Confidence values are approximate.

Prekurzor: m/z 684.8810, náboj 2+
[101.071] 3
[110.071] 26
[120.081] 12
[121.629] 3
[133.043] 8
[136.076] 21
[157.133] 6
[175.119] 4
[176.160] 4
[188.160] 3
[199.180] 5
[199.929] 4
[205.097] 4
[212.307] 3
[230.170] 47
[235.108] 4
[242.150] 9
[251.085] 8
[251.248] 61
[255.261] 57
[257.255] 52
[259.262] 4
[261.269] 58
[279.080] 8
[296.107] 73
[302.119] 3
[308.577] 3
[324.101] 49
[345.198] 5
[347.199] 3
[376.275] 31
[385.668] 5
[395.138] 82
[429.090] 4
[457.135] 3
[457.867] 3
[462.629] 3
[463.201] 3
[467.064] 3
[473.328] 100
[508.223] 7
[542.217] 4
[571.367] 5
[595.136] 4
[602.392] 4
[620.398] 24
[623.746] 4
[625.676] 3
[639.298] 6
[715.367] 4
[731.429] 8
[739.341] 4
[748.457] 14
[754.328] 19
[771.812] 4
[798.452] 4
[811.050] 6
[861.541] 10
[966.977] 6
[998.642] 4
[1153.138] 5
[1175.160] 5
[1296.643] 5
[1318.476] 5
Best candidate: C(+57.02)YALLQFPK(+229.16) - confident
Molecular formula: C62[13C]4H102N13[15N]O15S | Calculated monoisotopic mass: 1367.7474 Da | Error: +0.0 ppm | Explained intensity: 53% | Bonds covered: 7 of 8 | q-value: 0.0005 | Source protein: Methenyltetrahydrofolate synthase domain-containing protein (MGAL_10B085656, A0A8B6HRA5) | Observed mass: 1367.747 Da | Residues whose order the peaks leave open: C1-Y2
Assigned peaks: 101.071 [immonium Q], 120.081 [immonium F], 133.043 [a1], 136.076 [immonium Y], 230.170 [intact tag], 235.108 [int YA], 242.150 [int LQ], 296.107 [a2], 324.101 [b2], 376.275 [y1], 395.138 [b3], 473.328 [y2], 508.223 [b4], 620.398 [y3], 731.429 [y4-NH3], 748.457 [y4], 861.541 [y5]

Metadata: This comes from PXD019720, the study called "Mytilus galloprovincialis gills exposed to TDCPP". Biological source: Mytilus galloprovincialis. Recorded for this sample: run type: fraction series; material: gills; mixed conditions: control, solvent control (acetone) and TDCPP 10 µg/L at 7 and 28 days; extract: high pH reversed-phase peptide fraction; fraction: fraction 6. Protein cleavage by trypsin. Note that the instrument was LTQ Orbitrap Elite.